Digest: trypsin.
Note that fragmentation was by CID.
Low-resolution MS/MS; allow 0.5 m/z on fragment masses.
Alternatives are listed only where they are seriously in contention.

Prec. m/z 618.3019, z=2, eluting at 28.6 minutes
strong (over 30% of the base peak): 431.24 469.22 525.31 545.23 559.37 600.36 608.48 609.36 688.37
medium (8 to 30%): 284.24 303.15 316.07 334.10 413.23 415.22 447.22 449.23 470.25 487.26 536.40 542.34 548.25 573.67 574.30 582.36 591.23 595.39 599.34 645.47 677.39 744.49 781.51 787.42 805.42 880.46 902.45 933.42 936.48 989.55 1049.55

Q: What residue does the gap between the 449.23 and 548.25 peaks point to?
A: Here the gap is 99.02, a match for valine (V) with its residue mass of 99.07.

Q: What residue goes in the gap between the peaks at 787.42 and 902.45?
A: The residue matching the gap of 115.03 is aspartate (D), residue mass 115.03.

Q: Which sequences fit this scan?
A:
  VSFDVEQGARGA 99%

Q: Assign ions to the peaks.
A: 303.15 (y3+) | 431.24 (y5+) | 559.37 (y6+) | 688.37 (y7+) | 787.42 (y8+) | 902.45 (y9+) | 1049.55 (y10+) | 525.31 (y10++) | 334.10 (b3+) | 449.23 (b4+) | 548.25 (b5+) | 677.39 (b6+) | 805.42 (b7+) | 933.42 (b9+) | 545.23 (b10++) | 413.23 (y5-H2O+)

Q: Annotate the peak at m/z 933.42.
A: The peak at m/z 933.42 belongs to b9+, i.e. the first 9 residues (VSFDVEQGA), charge 1+.

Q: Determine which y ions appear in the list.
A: y3, y5, y6, y7, y8, y9 and y10.